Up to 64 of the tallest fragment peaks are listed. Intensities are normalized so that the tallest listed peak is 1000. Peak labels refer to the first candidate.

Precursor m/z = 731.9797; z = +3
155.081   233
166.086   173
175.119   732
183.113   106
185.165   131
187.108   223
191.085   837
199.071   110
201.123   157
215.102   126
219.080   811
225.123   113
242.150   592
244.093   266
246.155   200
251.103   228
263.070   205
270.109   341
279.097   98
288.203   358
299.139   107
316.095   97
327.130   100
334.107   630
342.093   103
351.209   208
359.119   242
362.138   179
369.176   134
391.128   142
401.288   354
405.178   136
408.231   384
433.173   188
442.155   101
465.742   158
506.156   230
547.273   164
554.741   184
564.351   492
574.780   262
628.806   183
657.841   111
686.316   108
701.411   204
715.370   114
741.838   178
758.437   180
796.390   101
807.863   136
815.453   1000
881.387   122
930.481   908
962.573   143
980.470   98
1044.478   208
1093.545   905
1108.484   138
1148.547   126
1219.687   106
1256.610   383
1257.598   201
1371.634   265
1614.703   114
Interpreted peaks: 155.081: b2-CH4SO; 175.119: y1; 187.108: internal DV-CO; 191.085: a2; 215.102: internal DV; 219.080: b2; 244.093: internal DQ; 251.103: internal DY-CO; 263.070: internal M[Oxidation]D; 270.109: b3-CH4SO; 279.097: internal DY; 288.203: y2; 316.095: b3-H2O; 334.107: b3; 351.209: y5²⁺; 359.119: internal DQD; 362.138: internal DVM[Oxidation]; 369.176: b4-CH4SO; 391.128: internal M[Oxidation]DQ; 401.288: y3; 405.178: a4; 408.231: y7²⁺; 433.173: b4; 465.742: y8²⁺; 506.156: internal M[Oxidation]DQD; 547.273: y9²⁺; 564.351: y4; 628.806: y10²⁺; 686.316: y11²⁺; 701.411: y5; 741.838: y12-NH3²⁺; 758.437: y6; 807.863: y13²⁺; 815.453: y7; 881.387: y14²⁺; 930.481: y8; 1093.545: y9; 1256.610: y10; 1371.634: y11; 1614.703: y13
Putative peptide: M[Oxidation]ADVM[Oxidation]DQDYYDGGHYIIR, probability 0.99
Molecular formula: C94H136N24O33S2
Error: +1.4 ppm
Matched intensity: 77%
Cleavages seen: 15 of 17
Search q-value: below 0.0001
Protein: cGMP-dependent protein kinase egl-4 (egl-4, O76360)
Protein's organism: Caenorhabditis elegans
Observed mass: 2192.917 Da
Order taken from the database: M1-A2, D6-Q7

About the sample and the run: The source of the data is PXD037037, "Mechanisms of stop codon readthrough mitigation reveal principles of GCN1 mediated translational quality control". Species in the dataset: Caenorhabditis elegans and Homo sapiens. Protease used: trypsin. Run on Q Exactive HF, fragmented with HCD.